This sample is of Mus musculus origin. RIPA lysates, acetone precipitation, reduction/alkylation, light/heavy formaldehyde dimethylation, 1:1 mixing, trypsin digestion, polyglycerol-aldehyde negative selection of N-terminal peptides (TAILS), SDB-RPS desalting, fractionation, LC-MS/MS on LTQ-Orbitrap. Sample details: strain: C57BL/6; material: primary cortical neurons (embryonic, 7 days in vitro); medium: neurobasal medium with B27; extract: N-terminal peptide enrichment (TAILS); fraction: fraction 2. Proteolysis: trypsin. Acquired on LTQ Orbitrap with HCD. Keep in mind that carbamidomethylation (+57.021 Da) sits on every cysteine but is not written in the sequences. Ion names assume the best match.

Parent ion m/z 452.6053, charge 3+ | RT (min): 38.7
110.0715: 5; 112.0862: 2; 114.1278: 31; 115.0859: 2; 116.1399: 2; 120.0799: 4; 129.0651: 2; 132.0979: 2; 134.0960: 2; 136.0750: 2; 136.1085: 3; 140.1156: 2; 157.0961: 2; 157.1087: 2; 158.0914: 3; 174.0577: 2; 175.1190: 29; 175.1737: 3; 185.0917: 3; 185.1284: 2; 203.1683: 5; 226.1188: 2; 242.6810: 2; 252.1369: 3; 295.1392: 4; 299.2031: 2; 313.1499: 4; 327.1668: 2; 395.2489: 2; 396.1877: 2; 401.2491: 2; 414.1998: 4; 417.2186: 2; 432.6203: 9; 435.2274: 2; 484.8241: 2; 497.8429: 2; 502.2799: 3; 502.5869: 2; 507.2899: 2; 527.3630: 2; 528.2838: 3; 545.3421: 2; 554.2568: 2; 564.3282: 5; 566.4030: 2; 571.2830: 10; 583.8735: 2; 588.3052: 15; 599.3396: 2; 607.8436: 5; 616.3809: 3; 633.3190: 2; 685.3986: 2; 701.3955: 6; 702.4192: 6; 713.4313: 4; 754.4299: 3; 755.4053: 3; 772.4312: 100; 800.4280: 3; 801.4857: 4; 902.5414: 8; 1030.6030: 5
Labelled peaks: 175.12 is y1 +R, 702.42 is y6, 801.49 is y7 +V, 401.25 is y7(2+), 902.54 is y8 +T, 1030.60 is y9 +Q, 564.33 is y10(2+) +P, 607.84 is y11(2+) +S, 157.11 is y1-H2O, 158.09 is y1-NH3, 685.40 is y6-NH3, 507.29 is y9-NH3(2+), 599.34 is y11-NH3(2+), 114.13 is a1, 295.14 is SPQ-H2O internal, 313.15 is SPQ internal, 327.17 is PQT internal, 414.20 is SPQT internal, 112.09 is imm(R-NH3)
Top hit: [+28.0313]-LSPQTVNSVAK[+28.0313]R, 90%
Mods: dimethylation on the N-terminus and dimethylation on K11 | Share of listed intensity explained: 34% | Source protein: Sorcin (Sri, Q6P069) | Residues: 136-147 | Species: Mus musculus | Stretches of unproven order: N7-K11